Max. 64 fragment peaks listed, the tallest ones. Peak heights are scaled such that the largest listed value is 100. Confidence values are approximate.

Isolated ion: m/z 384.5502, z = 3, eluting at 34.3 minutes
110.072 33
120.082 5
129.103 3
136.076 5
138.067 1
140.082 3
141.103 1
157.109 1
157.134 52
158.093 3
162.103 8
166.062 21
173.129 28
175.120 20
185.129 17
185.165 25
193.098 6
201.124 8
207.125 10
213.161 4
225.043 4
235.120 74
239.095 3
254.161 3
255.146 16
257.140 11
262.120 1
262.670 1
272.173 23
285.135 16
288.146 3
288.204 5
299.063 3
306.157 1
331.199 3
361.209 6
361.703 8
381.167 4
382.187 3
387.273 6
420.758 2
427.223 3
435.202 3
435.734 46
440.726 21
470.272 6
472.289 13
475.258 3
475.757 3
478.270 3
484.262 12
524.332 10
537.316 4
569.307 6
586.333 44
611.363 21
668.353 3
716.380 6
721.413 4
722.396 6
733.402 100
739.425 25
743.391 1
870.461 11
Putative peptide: LAPHFNSLPR [firm]
Mods: none
Chemical formula: C53H82N16O13
Monoisotopic mass: 1150.6247 Da
Mass error: +3.5 ppm
Matched intensity: 71%
Order not shown by the fragments: L1-A2, S7-L8
Identified fragments:
- 175.120: y_1
- 272.173: y_2
- 472.289: y_4
- 586.333: y_5
- 733.402: y_6
- 870.461: y_7
- 435.734: y_7++
- 484.262: y_8++
- 185.129: b_2
- 157.109: y_1-H2O
- 158.093: y_1-NH3
- 254.161: y_2-H2O
- 255.146: y_2-NH3
- 569.307: y_5-NH3
- 716.380: y_6-NH3
- 427.223: y_7-NH3++
- 475.258: y_8-H2O++
- 157.134: a_2
- 173.129: internal SL-CO
- 201.124: internal SL
- 207.125: internal PH-CO
- 235.120: internal PH
- 257.140: internal HF-CO
- 262.120: internal FN
- 285.135: internal HF
- 306.157: internal APH
- 382.187: internal PHF
- 110.072: imm H
- 120.082: imm F
- 475.757: y_8-H2O++ isotope

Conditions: Biological source: Homo sapiens. Ions fragmented via HCD.